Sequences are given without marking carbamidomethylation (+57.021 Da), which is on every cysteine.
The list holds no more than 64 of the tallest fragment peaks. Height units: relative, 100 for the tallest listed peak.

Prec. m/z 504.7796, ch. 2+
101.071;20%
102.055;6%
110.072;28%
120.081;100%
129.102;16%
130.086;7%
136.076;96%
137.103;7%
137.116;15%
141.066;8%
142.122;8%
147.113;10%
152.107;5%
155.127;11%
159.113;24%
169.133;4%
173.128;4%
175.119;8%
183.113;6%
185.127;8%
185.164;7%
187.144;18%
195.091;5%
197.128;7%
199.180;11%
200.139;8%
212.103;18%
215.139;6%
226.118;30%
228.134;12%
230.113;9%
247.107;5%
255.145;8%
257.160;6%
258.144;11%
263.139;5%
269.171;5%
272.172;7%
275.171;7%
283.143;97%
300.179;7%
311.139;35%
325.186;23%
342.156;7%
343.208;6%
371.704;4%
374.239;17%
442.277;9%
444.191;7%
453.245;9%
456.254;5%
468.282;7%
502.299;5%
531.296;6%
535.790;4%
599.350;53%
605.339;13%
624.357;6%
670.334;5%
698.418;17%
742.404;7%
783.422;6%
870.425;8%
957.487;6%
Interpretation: YFVPQVQK
ID confidence: very high
Chemical formula: C49H73N11O12 | Bond coverage: 6 of 7 | Taxon: Homo sapiens | Neutral mass: 1007.545 Da | Stretches of unproven order: Y1-F2
What each peak is: immonium F 120.081, a2 283.143, immonium Y 136.076, y5 599.350, b2 311.139, internal PQ 226.118, internal VPQ 325.186, immonium Q 101.071, y3 374.239, y6 698.418, y1-H2O 129.102, internal QV 228.134, y2-NH3 258.144, y1 147.113, internal PQVQ 453.245, internal QV-CO 200.139, y2 275.171, y5^2 300.179, y1-NH3 130.086, internal VP 197.128, y2-H2O 257.160, y4 502.299, internal VP-CO 169.133

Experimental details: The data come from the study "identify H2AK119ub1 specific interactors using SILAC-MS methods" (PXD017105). In terms of species, the sample is from Homo sapiens. Conditions of this sample: strain: HEK293T; material: nuclear extract pull-down; extract: mononucleosome pull-down, in-gel digest; bait: H2AK119ub1 mononucleosome and unmodified H2A mononucleosome mixed. The digesting enzyme was trypsin. Instrument: Q Exactive; fragmentation: HCD.